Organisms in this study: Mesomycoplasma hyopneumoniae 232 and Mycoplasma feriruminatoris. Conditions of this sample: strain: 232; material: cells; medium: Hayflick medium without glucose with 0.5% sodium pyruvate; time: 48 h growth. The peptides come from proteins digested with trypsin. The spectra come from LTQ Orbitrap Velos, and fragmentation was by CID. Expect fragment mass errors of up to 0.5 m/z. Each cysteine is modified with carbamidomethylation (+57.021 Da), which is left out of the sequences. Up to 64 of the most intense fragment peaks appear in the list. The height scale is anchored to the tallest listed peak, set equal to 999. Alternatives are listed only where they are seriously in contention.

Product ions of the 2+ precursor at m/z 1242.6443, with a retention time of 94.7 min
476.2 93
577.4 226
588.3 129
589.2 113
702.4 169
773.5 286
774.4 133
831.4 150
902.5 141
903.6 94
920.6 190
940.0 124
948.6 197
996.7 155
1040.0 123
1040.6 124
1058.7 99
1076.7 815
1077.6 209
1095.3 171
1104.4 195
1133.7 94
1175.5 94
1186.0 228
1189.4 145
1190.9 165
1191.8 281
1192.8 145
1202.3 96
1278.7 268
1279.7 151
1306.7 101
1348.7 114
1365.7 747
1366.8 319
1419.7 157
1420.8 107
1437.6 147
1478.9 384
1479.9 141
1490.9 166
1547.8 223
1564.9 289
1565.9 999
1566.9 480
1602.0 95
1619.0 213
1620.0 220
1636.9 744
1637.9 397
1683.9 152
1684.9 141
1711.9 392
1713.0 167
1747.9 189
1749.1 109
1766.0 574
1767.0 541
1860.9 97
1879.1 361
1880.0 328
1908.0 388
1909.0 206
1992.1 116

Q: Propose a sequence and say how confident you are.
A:
1. NYQSLLEASLSSDRFPVTSLEK [90%]

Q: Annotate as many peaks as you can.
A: 577.4 y5, 773.5 y7, 920.6 y8, 1076.7 y9, 1191.8 y10, 1278.7 y11, 1365.7 y12, 1478.9 y13, 1565.9 y14, 1636.9 y15, 1766.0 y16, 1879.1 y17, 940.0 y17²⁺, 1104.4 y20²⁺, 1186.0 y21²⁺, 1564.9 b14, 1711.9 b15, 1908.0 b17, 1058.7 y9-H2O, 1348.7 y12-NH3, 1619.0 y15-H2O, 1747.9 y16-H2O, 1095.3 y20-H2O²⁺, 588.3 b5-H2O, 702.4 b6-NH3, 831.4 b7-NH3, 902.5 b8-NH3, 1683.9 a15, 476.2 b4-NH3 or y4, 1547.8 b14-NH3 or y14-H2O, 1992.1 y18 or b18-NH3, 774.4 y7+i, 1077.6 y9+i, 1192.8 y10+i, 1279.7 y11+i, 1366.8 y12+i, 1479.9 y13+i, 1566.9 y14+i, 1620.0 y15-H2O+i, 1637.9 y15+i, 1713.0 b15+i, 1749.1 y16-H2O+i, 1767.0 y16+i, 1880.0 y17+i, 1909.0 b17+i

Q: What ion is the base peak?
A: m/z: 1565.9 | Ion: y14 | Description: the last 14 residues (SLSSDRFPVTSLEK), charge 1+

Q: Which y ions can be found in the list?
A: y5, y7, y8, y9, y10, y11, y12, y13, y14, y15, y16, y17, y20 and y21.

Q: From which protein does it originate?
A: Oligopeptidase F (pepF, Q600D5, Mesomycoplasma hyopneumoniae), residues 246 to 267.

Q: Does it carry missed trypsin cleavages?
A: The number of missed sites is 1: after R14.